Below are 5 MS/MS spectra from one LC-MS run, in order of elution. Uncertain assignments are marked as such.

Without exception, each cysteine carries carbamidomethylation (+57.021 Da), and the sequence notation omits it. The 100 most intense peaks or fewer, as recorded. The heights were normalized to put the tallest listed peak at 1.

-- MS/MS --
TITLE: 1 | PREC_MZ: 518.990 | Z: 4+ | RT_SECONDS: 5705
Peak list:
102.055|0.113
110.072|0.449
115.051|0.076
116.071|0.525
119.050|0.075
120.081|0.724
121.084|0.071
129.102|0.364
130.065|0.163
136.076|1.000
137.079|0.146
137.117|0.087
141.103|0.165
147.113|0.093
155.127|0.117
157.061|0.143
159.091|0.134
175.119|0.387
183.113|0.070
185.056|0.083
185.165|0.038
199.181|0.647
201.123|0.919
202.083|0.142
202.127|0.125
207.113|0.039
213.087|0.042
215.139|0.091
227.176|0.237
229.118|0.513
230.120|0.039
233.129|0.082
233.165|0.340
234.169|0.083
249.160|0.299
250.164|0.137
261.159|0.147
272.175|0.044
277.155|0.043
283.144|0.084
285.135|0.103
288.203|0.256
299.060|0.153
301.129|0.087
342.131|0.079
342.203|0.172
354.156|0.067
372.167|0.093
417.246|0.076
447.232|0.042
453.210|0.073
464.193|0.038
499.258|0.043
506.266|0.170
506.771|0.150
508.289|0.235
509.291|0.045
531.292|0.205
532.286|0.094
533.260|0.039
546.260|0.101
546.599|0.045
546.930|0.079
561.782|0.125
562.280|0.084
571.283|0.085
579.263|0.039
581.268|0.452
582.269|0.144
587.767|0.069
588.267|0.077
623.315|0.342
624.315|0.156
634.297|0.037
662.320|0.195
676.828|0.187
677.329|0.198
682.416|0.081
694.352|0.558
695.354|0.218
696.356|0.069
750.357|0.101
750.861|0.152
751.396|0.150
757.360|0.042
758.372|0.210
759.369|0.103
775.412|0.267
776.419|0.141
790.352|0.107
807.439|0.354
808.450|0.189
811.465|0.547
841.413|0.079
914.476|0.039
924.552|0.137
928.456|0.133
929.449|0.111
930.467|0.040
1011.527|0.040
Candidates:
1. SNAYHFPDEPYKDGYIR via the M+1 peak | likely
2. SN[+0.9840]AYHFPDEPYKDGYIR | long shot
The 1 Da shift has two readings: isotope or deamidation.
From protein: Ufm1-specific protease 2 (UFSP2, Q9NUQ7)
Protein's organism: Homo sapiens
Explained peaks (first sequence): 136.076 = immonium Y, 120.081 = immonium F, 110.072 = immonium H, 175.119 = y1, 623.315 = y5, 288.203 = y2, 508.289 = y4, 677.329 = y11^2 M+1, 676.828 = y11^2, 506.266 = y8^2, 624.315 = y5 M+1, 750.861 = y12^2 M+1, 506.771 = y8^2 M+1, 137.079 = immonium Y M+1, 202.083 = b2, 561.782 = y9-H2O^2, 102.055 = immonium E, 750.357 = y12^2, 546.260 = y13^3, 372.167 = int AYH, 562.280 = y9-H2O^2 M+1, 185.056 = b2-NH3, 546.930 = y13^3 M+2, 342.131 = int PDE, 121.084 = immonium F M+1, 509.291 = y4 M+1, 546.599 = y13^3 M+1, 1011.527 = y8, 914.476 = y7

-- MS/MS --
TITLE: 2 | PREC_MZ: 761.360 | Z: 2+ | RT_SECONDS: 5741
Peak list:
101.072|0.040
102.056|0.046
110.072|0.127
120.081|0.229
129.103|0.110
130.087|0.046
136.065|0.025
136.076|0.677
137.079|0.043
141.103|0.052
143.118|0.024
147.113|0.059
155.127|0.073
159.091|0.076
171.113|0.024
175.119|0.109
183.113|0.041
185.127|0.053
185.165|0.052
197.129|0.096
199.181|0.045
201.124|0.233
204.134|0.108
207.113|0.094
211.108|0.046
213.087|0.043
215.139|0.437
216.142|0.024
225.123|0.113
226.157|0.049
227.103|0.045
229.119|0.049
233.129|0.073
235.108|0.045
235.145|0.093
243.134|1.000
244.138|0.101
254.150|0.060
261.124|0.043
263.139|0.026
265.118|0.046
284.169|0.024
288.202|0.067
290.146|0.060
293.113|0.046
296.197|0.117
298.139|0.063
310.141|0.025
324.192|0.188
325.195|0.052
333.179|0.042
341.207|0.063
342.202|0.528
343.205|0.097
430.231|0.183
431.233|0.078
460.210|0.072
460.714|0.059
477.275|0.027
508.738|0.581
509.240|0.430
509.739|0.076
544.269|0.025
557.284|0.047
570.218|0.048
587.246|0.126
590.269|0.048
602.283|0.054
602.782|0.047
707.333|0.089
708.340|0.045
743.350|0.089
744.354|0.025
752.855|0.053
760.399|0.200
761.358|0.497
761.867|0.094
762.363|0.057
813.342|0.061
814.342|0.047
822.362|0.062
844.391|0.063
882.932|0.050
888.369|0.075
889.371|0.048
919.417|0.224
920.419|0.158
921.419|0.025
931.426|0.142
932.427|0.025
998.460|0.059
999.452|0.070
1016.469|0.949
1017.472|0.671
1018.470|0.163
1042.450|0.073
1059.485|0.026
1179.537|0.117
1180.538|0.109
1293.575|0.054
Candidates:
1. ELVYPPDYNPEGK via the M+1 peak | very likely
Modified residues: none
From protein: X-ray repair cross-complementing protein 6 (XRCC6, P12956)
Protein's organism: Homo sapiens
Residues whose order the peaks leave open: E1-L2
Explained peaks: 243.134 = b2, 1016.469 = y9, 136.076 = immonium Y, 1017.472 = y9 M+1, 508.738 = y9^2, 342.202 = b3, 215.139 = a2, 509.240 = y9^2 M+1, 919.417 = y8, 324.192 = b3-H2O, 430.231 = y4, 1018.470 = y9 M+2, 920.419 = y8 M+1, 587.246 = int PPDYN, 1179.537 = y10, 225.123 = b2-H2O, 129.103 = y1-H2O, 1180.538 = y10 M+1, 204.134 = y2, 244.138 = b2 M+1, 343.205 = b3 M+1, 235.145 = int VY-CO, 707.333 = y6, 431.233 = y4 M+1, 509.739 = y9^2 M+2, 233.129 = int YP-CO, 460.210 = y8^2, 999.452 = y9-NH3, 822.362 = y7, 998.460 = y9-H2O, 147.113 = y1, 460.714 = y8^2 M+1, 325.195 = b3-H2O M+1, 590.269 = y10^2, 102.056 = a1, 130.087 = y1-NH3, 708.340 = y6 M+1, 227.103 = int PE, 137.079 = immonium Y M+1, 213.087 = int PD, 261.124 = int YP, 333.179 = y3, 263.139 = int VY, 310.141 = int PPD, 544.269 = y5, 921.419 = y8 M+2, 216.142 = a2 M+1

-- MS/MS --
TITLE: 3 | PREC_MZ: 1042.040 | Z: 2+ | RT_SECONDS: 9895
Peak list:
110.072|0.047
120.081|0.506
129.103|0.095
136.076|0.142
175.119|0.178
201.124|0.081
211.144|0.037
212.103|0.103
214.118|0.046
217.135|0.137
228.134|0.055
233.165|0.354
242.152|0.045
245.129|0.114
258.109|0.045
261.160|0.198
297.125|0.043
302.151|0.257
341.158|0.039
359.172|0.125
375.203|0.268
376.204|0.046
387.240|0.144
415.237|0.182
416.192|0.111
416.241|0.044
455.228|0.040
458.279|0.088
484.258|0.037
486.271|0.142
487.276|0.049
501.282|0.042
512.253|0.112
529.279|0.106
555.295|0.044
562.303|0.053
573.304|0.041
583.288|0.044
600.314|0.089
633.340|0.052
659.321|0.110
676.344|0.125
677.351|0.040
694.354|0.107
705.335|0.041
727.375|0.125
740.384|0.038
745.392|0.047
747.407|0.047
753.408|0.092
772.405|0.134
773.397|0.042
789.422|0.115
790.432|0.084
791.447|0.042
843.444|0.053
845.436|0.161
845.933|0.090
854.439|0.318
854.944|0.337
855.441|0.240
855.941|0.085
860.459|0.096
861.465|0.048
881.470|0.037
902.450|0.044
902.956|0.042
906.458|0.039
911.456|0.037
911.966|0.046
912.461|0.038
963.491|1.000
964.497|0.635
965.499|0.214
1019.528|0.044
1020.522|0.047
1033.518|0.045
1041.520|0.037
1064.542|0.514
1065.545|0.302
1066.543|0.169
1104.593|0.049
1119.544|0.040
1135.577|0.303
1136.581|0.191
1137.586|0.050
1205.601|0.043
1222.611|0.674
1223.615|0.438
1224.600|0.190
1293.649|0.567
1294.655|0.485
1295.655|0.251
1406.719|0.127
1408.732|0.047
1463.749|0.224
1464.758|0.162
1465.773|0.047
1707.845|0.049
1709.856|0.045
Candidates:
1. FINPFGLASATPATSTSMIR via the M+1 peak | very likely
Modified residues: none
From protein: Dihydropyrimidine dehydrogenase [NADP(+)] (DPYD, Q12882)
Protein's organism: Homo sapiens
Residues whose order the peaks leave open: F1-I2, P4-F5, P12-T14, S15-I19
Explained peaks: 963.491 = y9, 1222.611 = y12, 964.497 = y9 M+1, 1293.649 = y13, 1064.542 = y10, 120.081 = immonium F, 1294.655 = y13 M+1, 1223.615 = y12 M+1, 233.165 = a2, 854.944 = y17^2 M+1, 854.439 = y17^2, 1135.577 = y11, 1065.545 = y10 M+1, 375.203 = b3, 302.151 = int PFG, 1295.655 = y13 M+2, 855.441 = y17^2 M+2, 1463.749 = y15, 965.499 = y9 M+2, 261.160 = b2, 1136.581 = y11 M+1, 175.119 = y1, 1066.543 = y10 M+2, 1464.758 = y15 M+1, 845.436 = y17-H2O^2, 486.271 = int PFGLA, 217.135 = int PF-CO, 772.405 = b7-NH3, 1406.719 = y14, 359.172 = int NPF, 676.344 = b6, 789.422 = b7, 245.129 = int PF, 416.192 = int NPFG, 659.321 = b6-NH3, 694.354 = y6, 212.103 = int NP, 860.459 = b8, 845.933 = y17-H2O^2 M+1, 855.941 = y17^2 M+3, 790.432 = b7 M+1, 228.134 = int IN, 843.444 = b8-NH3, 1137.586 = y11 M+2, 1707.845 = y17, 487.276 = int PFGLA M+1, 861.465 = b8 M+1, 1465.773 = y15 M+2, 376.204 = b3 M+1, 242.152 = int GLA, 902.450 = y18-H2O^2, 1205.601 = y12-NH3, 902.956 = y18-H2O^2 M+1, 573.304 = int PFGLAS, 455.228 = b4-NH3, 677.351 = b6 M+1, 911.456 = y18^2

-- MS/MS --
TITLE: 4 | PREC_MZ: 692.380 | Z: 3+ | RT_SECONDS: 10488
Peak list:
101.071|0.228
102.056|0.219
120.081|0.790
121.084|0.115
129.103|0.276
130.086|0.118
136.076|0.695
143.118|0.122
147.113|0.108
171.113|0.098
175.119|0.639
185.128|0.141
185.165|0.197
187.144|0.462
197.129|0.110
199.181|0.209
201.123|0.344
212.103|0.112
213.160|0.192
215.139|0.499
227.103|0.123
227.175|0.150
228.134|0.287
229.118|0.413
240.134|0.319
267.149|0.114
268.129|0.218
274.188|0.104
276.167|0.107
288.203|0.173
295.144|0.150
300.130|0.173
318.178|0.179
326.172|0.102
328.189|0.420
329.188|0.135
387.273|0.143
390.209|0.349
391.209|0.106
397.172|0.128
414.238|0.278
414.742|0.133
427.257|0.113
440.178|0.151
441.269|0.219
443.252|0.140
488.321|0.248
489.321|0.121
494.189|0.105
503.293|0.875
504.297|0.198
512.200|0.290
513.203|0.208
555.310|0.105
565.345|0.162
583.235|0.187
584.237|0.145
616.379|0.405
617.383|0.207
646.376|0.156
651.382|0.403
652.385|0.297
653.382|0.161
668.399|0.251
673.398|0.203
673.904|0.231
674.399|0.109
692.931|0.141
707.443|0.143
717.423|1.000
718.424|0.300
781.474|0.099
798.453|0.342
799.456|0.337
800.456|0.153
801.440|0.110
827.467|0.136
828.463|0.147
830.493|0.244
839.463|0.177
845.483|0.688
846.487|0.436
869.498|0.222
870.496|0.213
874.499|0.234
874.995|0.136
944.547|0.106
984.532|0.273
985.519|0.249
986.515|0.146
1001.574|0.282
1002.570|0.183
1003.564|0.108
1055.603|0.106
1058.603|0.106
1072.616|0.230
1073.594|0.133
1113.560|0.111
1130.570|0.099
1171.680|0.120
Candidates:
1. LDVLVNNAYAGVQTILNTR via the M+1 peak | very likely
Modified residues: none
From protein: Dehydrogenase/reductase SDR family member 1 (DHRS1, Q96LJ7)
Protein's organism: Homo sapiens
Residues whose order the peaks leave open: L1-D2, V5-A8
Explained peaks: 717.423 = y6, 503.293 = y4, 136.076 = immonium Y, 845.483 = y7, 175.119 = y1, 215.139 = int TI, 187.144 = int TI-CO, 846.487 = y7 M+1, 328.189 = b3, 229.118 = b2, 616.379 = y5, 390.209 = y3, 201.123 = a2, 718.424 = y6 M+1, 228.134 = int VQ, 1001.574 = y9, 414.238 = y7-H2O^2, 984.532 = b9-H2O, 1072.616 = y10, 101.071 = immonium Q, 441.269 = b4, 199.181 = int IL-CO, 617.383 = y5 M+1, 504.297 = y4 M+1, 185.165 = int VL-CO, 213.160 = int VL, 1002.570 = y9 M+1, 839.463 = b8, 300.130 = int NNA, 227.175 = int IL, 828.463 = y7-NH3, 827.467 = y7-H2O, 414.742 = y7-H2O^2 M+1, 427.257 = int DVLV, 1113.560 = b11-NH3, 197.129 = int TI-H2O, 1003.564 = y9 M+2, 276.167 = y2, 391.209 = y3 M+1, 944.547 = y8, 1130.570 = b11

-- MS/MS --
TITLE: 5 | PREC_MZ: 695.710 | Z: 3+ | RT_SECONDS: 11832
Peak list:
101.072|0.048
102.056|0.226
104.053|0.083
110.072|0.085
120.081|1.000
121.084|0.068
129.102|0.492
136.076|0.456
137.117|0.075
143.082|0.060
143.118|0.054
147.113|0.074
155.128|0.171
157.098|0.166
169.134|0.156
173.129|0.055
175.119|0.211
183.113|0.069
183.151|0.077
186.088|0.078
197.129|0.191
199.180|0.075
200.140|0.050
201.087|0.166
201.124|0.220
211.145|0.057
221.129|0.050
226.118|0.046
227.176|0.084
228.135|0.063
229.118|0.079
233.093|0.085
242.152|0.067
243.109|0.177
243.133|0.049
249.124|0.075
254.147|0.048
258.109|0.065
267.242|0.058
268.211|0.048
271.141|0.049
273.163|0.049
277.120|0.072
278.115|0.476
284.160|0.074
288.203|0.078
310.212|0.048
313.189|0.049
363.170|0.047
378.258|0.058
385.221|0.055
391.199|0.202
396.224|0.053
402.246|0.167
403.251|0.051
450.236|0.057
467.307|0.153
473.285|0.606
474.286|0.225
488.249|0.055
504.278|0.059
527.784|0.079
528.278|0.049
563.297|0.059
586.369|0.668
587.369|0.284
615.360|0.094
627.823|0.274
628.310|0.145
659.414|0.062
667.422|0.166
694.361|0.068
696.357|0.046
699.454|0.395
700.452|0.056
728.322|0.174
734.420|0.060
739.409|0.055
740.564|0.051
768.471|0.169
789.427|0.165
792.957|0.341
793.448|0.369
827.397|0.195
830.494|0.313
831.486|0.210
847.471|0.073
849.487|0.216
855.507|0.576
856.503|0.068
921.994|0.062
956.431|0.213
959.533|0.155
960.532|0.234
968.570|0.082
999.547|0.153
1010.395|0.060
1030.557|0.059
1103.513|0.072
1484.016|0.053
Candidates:
1. GVNADKVGIEAAEMLLANLR via the M+1 peak | very likely
Modified residues: none
From protein: RNA 3'-terminal phosphate cyclase (RTCA, O00442)
Protein's organism: Homo sapiens
Residues whose order the peaks leave open: G1-V2, A4-A11
Explained peaks: 586.369 = y5, 473.285 = y4, 129.102 = a2, 699.454 = y6, 830.494 = y7, 587.369 = y5 M+1, 627.823 = b13^2, 960.532 = y8 M+1, 102.056 = immonium E, 474.286 = y4 M+1, 175.119 = y1, 402.246 = y3, 157.098 = b2, 959.533 = y8, 104.053 = immonium M, 527.784 = b11^2, 288.203 = y2, 1030.557 = y9, 563.297 = b12^2, 700.452 = y6 M+1, 385.221 = y3-NH3, 403.251 = y3 M+1, 271.141 = b3

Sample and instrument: The sample comes from Homo sapiens. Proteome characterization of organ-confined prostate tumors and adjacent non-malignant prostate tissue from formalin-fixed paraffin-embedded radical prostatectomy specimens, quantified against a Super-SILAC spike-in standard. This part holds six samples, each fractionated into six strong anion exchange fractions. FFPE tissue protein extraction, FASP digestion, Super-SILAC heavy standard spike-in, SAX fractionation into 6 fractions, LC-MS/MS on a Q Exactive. Sample conditions: material: prostate tissue, FFPE radical prostatectomy; method: Super-SILAC spike-in standard, Q Exactive; extract: whole cell protein extract, FASP digest, SAX fractionation. The enzyme used for digestion was trypsin. MS/MS fragmentation: HCD.